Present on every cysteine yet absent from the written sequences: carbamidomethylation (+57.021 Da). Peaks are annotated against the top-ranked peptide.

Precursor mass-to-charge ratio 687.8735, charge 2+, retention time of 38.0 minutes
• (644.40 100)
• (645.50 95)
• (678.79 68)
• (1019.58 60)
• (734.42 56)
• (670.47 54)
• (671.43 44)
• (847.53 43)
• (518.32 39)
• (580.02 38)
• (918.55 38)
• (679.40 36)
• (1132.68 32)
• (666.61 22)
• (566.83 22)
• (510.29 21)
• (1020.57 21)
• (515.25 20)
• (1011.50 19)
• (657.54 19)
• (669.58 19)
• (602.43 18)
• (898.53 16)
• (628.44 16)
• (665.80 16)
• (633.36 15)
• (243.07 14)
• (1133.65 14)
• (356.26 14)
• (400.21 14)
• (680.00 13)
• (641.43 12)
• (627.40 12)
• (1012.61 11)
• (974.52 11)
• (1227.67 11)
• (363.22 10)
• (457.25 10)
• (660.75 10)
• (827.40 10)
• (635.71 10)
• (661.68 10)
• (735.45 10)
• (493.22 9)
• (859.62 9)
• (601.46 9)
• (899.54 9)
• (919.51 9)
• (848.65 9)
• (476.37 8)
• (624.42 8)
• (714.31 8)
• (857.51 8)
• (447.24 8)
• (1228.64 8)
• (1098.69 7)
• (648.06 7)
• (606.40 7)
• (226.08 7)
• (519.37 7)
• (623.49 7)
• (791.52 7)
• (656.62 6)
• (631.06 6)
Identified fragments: {"b2-NH3": 226.08, "b2": 243.07, "b3": 356.26, "y4": 447.24, "b4": 457.25, "b5-H2O": 510.29, "y5": 518.32, "y5+i": 519.37, "y11^2": 566.83, "b6-H2O": 623.49, "b6-NH3": 624.42, "y12^2": 631.06, "y6": 633.36, "b6": 641.43, "precursor-H2O^2": 678.79, "y7": 734.42, "y7+i": 735.45, "y8": 847.53, "y8+i": 848.65, "b8": 857.51, "y9": 918.55, "y9+i": 919.51, "y10": 1019.58, "y10+i": 1020.57, "y11": 1132.68, "y11+i": 1133.65, "b12": 1228.64}
Candidates:
1. NQLTAITDASGRK	99%
Modifications: none
Calculated monoisotopic mass: 1373.7263 Da
Precursor mass error: +4.5 ppm
Bonds covered: 10 of 12
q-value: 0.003
Source protein: tRNA nuclease WapA (wapA, Q07833)
Residues: 1036-1048
Taxon: Bacillus subtilis
Precursor neutral mass: 1373.732 Da
Order not fixed by the main ion series: S10-R12

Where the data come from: In terms of species, the sample is from Bacillus subtilis subsp. subtilis str. 168. Sample details: strain: 168 trp+; material: cells; extract: Lys-C digest; method: LTQ Orbitrap Elite, CID. The spectra were recorded with CID fragmentation. Fragment m/z values are accurate only to about 0.5.